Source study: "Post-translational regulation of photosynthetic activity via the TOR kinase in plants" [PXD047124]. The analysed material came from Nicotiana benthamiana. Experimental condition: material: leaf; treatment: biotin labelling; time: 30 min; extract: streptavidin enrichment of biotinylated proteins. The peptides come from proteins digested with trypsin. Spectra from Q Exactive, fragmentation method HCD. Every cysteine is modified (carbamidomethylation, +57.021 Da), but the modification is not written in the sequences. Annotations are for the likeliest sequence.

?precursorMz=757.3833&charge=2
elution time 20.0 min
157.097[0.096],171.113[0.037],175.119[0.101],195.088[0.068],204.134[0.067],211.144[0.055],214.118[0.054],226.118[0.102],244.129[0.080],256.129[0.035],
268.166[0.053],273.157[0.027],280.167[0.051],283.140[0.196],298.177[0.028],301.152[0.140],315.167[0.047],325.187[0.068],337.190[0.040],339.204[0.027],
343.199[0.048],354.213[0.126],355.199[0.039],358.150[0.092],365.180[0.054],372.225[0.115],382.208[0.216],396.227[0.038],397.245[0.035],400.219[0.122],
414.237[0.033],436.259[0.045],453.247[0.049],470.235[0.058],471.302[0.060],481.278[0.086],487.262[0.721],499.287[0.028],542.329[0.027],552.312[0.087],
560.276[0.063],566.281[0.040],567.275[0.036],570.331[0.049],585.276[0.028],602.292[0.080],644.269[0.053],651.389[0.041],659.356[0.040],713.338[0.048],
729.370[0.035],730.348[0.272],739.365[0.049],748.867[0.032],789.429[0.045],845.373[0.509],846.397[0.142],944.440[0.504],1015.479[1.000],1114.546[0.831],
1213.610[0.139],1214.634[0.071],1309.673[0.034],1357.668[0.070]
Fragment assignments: y1 +R (175.119), y4 +PNT (487.262), y5 +D (602.292), y6 +Q (730.348), y7 +D (845.373), y8 +V (944.440), y9 +A (1015.479), y10 +V (1114.546), y11 +V (1213.610), y13 +GS (1357.668), b2 +GV (157.097), b3 +G (214.118), b4 +S (301.152), b5 +V (400.219), b6 +V (499.287), y4-NH3 (470.235), b4-H2O (283.140), b5-H2O (382.208), b6-H2O (481.278), b7-H2O (552.312), a4 (273.157), a5 (372.225), parent-NH3++ (748.867), VA internal (171.113), VGS-H2O internal (226.118), VGS internal (244.129), VGSV internal (343.199)
Interpretation: GVGSVVAVDQDPNTR
Probability: 99%
Molecular formula: C62H104N20O24 | Error: -0.8 ppm | Share of listed intensity explained: 75% | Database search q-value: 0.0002 | Residues whose order the peaks leave open: G1-V2, P12-T14